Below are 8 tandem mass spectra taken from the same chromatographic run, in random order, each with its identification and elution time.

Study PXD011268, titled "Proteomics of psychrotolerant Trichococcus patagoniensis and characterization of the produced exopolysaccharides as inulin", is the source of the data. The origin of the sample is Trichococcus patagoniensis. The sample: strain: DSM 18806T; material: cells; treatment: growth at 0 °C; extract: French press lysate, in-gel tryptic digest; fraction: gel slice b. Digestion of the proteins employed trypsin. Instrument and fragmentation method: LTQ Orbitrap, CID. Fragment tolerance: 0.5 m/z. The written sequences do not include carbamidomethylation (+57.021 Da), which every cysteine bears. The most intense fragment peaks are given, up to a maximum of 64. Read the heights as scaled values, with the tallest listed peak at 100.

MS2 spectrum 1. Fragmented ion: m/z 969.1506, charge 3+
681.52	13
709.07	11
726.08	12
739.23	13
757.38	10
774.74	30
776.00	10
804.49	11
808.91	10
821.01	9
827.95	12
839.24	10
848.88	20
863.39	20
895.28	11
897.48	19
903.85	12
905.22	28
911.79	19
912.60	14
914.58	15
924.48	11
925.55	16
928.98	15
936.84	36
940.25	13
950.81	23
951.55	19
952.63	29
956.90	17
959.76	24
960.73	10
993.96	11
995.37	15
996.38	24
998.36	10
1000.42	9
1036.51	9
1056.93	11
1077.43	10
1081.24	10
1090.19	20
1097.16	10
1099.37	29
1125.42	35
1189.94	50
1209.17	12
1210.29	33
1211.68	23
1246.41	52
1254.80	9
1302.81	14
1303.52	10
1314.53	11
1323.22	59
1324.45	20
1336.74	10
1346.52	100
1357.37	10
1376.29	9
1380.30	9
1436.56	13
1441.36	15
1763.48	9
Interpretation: NVSLIEAQNQIM[+15.9949]APFDFDM[+15.9949]AQILHK (prob. 99%)
Explained peaks: 1346.52 is y23(2+), 1246.41 is y21(2+) or b22-H2O(2+), 1189.94 is y20(2+), 1125.42 is y19(2+) or b20-H2O(2+), 774.74 is y13(2+), 1099.37 is b19(2+), 905.22 is y15(2+), 848.88 is y14(2+), 1090.19 is y18(2+) or b19-H2O(2+), 951.55 is b9-H2O, 739.23 is y12(2+), 827.95 is b15-H2O(2+), 1303.52 is y22(2+), 1380.30 is b24(2+)
RT: 44.2 min

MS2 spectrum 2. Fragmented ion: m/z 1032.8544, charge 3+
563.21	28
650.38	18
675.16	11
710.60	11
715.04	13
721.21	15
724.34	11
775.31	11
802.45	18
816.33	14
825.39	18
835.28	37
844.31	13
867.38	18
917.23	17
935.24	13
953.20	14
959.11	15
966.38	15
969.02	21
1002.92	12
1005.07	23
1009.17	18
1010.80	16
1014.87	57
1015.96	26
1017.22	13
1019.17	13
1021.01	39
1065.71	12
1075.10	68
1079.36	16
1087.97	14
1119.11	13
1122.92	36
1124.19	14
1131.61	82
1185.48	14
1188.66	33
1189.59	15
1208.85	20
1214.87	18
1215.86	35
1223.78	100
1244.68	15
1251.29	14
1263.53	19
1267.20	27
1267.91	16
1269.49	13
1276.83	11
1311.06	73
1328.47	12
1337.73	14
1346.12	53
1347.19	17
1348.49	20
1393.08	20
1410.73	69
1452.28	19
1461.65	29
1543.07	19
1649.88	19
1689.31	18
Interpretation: M[+15.9949]IEEGVKGVEFIVANTDTQALNASSAETR (prob. 99%)
Explained peaks: 1223.78 is b23(2+), 1131.61 is b21(2+), 1311.06 is b25(2+), 1075.10 is b20(2+), 835.28 is y8, 1188.66 is b22(2+), 1461.65 is b28(2+), 563.21 is y5, 1005.07 is y19(2+), 1348.49 is b12, 1649.88 is y16, 867.38 is b16(2+), 650.38 is y6, 825.39 is y16(2+), 1267.91 is b24(2+), 966.38 is b18-H2O(2+), 721.21 is y7, 1337.73 is b26-H2O(2+), 1119.11 is y21(2+), 775.31 is a7, 675.16 is b6
RT: 40.5 min

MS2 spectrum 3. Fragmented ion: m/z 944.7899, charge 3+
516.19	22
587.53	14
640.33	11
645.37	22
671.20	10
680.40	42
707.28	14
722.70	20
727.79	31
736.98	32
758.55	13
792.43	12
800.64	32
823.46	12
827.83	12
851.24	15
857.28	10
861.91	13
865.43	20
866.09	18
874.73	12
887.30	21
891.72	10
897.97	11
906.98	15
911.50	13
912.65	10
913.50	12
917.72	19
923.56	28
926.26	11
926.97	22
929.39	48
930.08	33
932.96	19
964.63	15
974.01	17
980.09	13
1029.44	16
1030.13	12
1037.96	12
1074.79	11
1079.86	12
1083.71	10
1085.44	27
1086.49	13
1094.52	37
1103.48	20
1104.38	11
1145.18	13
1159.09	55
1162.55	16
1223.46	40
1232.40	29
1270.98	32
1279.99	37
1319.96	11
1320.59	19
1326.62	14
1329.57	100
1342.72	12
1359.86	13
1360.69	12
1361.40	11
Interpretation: WSEM[+15.9949]VQHAM[+15.9949]NLLQEESELEEIVR (prob. 99%)
Explained peaks: 1329.57 is b22(2+), 1159.09 is b19(2+), 680.40 is b11(2+), 1223.46 is b20(2+), 1094.52 is b18(2+), 1279.99 is y21(2+) or b21(2+), 930.08 is b15(2+), 736.98 is b12(2+), 800.64 is b13(2+), 1270.98 is b21-H2O(2+) or y21-H2O(2+), 727.79 is b12-H2O(2+), 1232.40 is y10, 1085.44 is y9-H2O or b18-H2O(2+), 645.37 is y5, 516.19 is y4, 887.30 is y7, 865.43 is b14(2+), 1103.48 is y9, 1037.96 is b17(2+), 1104.38 is y9 13C
RT: 45.1 min

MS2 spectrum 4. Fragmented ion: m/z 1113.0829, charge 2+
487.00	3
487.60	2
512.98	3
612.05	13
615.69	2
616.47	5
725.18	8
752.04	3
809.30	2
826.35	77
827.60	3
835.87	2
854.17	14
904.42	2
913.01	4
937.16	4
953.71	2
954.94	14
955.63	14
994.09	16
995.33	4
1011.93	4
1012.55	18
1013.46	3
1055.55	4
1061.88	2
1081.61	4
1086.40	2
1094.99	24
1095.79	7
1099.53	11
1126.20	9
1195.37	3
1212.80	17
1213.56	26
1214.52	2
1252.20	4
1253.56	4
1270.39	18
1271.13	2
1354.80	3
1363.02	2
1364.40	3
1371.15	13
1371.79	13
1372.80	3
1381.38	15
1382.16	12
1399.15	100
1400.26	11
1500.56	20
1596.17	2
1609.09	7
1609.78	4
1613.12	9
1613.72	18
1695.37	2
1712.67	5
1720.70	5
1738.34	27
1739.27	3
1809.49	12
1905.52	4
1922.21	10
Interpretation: DGQVLVLETGNSGEPLEALQR (prob. 99%)
Explained peaks: 826.35 is y7, 1213.56 is y11 or b12, 1500.56 is y14, 1012.55 is y9 or b10, 1270.39 is b13 or y12, 1613.72 is y15, 1381.38 is b14-H2O, 955.63 is y8 or b9, 854.17 is b8, 1371.79 is y13, 612.05 is b6, 1099.53 is y10, 725.18 is b7, 616.47 is y5, 1712.67 is y16, 1720.70 is b17-H2O, 1055.55 is y20(2+), 1609.78 is b16, 1081.61 is y10-H2O, 512.98 is b5, 1372.80 is y13 13C, 809.30 is y7-NH3
RT: 39.3 min

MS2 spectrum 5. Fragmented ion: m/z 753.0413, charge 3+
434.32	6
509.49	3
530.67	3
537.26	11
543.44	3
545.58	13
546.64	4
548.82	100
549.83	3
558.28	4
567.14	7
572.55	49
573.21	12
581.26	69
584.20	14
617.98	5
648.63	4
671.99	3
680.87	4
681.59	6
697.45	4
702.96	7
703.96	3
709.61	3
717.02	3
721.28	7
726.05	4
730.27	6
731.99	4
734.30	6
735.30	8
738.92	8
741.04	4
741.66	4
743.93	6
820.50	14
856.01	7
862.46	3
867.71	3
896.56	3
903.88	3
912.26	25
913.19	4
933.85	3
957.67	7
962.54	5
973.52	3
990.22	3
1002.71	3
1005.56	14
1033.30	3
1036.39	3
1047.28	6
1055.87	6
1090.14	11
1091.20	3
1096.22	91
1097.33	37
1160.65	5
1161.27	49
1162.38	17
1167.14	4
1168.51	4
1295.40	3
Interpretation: ANSGHPGLPMGAAPM[+15.9949]AYALWTK (prob. 99%)
Explained peaks: 548.82 is y9(2+), 1096.22 is y9, 581.26 is b13(2+), 1161.27 is b13, 572.55 is b13-H2O(2+) or b13-NH3(2+), 1097.33 is y9 13C, 912.26 is b19(2+), 1162.38 is b13 13C, 820.50 is b17(2+), 584.20 is y10(2+), 1005.56 is b20(2+), 545.58 is b12(2+), 1090.14 is b12, 738.92 is b16(2+), 1055.87 is b21(2+), 734.30 is b8, 617.98 is y5, 1295.40 is y12, 1036.39 is y20(2+), 1091.20 is b12 13C
RT: 37.1 min

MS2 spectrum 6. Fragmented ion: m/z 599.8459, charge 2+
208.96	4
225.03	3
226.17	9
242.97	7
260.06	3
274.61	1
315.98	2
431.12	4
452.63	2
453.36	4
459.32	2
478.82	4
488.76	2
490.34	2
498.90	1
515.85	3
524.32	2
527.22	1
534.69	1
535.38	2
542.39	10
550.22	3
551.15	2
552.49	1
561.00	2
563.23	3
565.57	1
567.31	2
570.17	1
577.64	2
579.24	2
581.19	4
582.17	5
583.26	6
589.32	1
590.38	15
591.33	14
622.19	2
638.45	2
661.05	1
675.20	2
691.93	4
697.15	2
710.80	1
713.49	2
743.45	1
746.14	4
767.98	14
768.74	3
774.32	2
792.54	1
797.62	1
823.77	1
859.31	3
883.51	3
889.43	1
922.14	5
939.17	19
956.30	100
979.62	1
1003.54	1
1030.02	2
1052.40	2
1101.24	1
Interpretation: NKPLASNVDLK (prob. 99%)
Explained peaks: 956.30 is y9, 939.17 is b9, 590.38 is precursor-H2O(2+), 542.39 is y10(2+), 226.17 is b2-NH3, 583.26 is a6, 746.14 is y7, 478.82 is y9(2+), 225.03 is b2-H2O, 260.06 is y2, 859.31 is y8, 675.20 is y6
RT: 16.2 min

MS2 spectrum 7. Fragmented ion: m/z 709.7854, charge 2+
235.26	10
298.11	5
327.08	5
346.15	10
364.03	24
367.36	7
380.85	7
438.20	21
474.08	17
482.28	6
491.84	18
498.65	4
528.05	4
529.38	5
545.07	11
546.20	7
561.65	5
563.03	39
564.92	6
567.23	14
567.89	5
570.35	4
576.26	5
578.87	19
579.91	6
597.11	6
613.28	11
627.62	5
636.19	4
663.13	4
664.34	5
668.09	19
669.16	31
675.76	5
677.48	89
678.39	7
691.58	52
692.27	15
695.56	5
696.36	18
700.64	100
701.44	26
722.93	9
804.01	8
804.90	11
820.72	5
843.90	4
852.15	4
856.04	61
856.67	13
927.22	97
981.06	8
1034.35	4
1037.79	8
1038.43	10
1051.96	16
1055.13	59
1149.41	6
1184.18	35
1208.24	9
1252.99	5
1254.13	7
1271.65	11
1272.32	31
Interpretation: M[+15.9949]SEQACEEAGYK (prob. 99%)
Explained peaks: 700.64 is precursor-H2O(2+), 927.22 is y8, 856.04 is y7, 1055.13 is y9, 563.03 is b5, 1184.18 is y10, 1272.32 is b11, 364.03 is b3, 438.20 is y4, 696.36 is y6, 491.84 is b4, 474.08 is b4-H2O, 567.23 is y5, 545.07 is b5-H2O, 346.15 is b3-H2O, 722.93 is b6, 981.06 is b8, 852.15 is b7, 1034.35 is b9-H2O, 636.19 is y11(2+), 528.05 is y9(2+)
RT: 10.7 min

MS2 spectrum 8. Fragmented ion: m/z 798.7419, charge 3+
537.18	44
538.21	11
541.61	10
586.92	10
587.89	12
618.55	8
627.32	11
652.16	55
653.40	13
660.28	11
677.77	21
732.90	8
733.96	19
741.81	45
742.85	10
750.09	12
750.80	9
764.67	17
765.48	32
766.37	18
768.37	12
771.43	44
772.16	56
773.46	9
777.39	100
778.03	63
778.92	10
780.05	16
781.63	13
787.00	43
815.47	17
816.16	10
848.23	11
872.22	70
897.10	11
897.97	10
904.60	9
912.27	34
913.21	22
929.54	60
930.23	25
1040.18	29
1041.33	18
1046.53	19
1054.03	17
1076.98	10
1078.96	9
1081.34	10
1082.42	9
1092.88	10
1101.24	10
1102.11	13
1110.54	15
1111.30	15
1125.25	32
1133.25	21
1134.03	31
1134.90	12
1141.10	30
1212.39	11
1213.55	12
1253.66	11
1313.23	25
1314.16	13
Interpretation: KCNALGKPVITATQM[+15.9949]LDSM[+15.9949]QR (prob. 99%)
Explained peaks: 872.22 is b16(2+), 929.54 is b17(2+), 772.16 is b7, 652.16 is y5, 741.81 is b14(2+), 537.18 is y4, 912.27 is y7, 765.48 is y6, 1134.03 is y20(2+), 1141.10 is y9, 1040.18 is y8, 1313.23 is y11, 913.21 is y7 13C, 677.77 is b13(2+), 1046.53 is b19(2+), 1041.33 is y8 13C, 766.37 is y6 13C, 815.47 is b15(2+), 1110.54 is b20(2+), 1314.16 is y11 13C, 627.32 is b12(2+), 538.21 is y4 13C, 1212.39 is y10, 1253.66 is b12, 1081.34 is b10, 904.60 is y16(2+), 732.90 is b14-H2O(2+)
RT: 22.7 min